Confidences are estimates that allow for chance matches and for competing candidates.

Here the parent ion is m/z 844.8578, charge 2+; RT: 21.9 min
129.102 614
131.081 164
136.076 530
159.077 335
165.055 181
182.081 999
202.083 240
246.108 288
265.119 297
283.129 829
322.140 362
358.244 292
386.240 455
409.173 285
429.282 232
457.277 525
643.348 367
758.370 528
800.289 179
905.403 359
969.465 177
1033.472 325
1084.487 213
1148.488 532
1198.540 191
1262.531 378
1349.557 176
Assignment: KTGVAGEDM(ox)QDNSGTY (confidence 99%)
Mods: oxidation on M9; Precursor error: +0.9 ppm; Intensity explained: 90%; Bonds covered: 11 of 15; Organism: Homo sapiens; Measured neutral mass: 1687.701 Da; Peptide ends: one end was not made by the enzyme
Peak annotations: 131.081 (int. TG-CO), 136.076 (imm(Y)), 159.077 (int. TG), 182.081 (y1), 202.083 (int. NS), 246.108 (int. SGT), 265.119 (y2-H2O), 283.129 (y2), 322.140 (y3-H2O), 358.244 (a4), 386.240 (b4), 409.173 (y4-H2O), 429.282 (a5), 457.277 (b5), 643.348 (b7), 758.370 (b8), 905.403 (b9), 969.465 (b10-CH4SO), 1033.472 (b10), 1084.487 (b11-CH4SO), 1148.488 (b11), 1198.540 (b12-CH4SO), 1262.531 (b12), 1349.557 (b13)

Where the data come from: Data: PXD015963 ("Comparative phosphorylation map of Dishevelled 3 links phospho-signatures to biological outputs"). The sample analysed here came from Homo sapiens. The sample: strain: HEK293T; material: cells, anti-FLAG immunoprecipitate (DVL3 gel band); genotype: FLAG-DVL3 overexpression; treatment: PKCδ co-expression; extract: unenriched digest. Proteolysis was carried out with trypsin. The fragmentation method was HCD, and the measurements were made on LTQ Orbitrap Elite.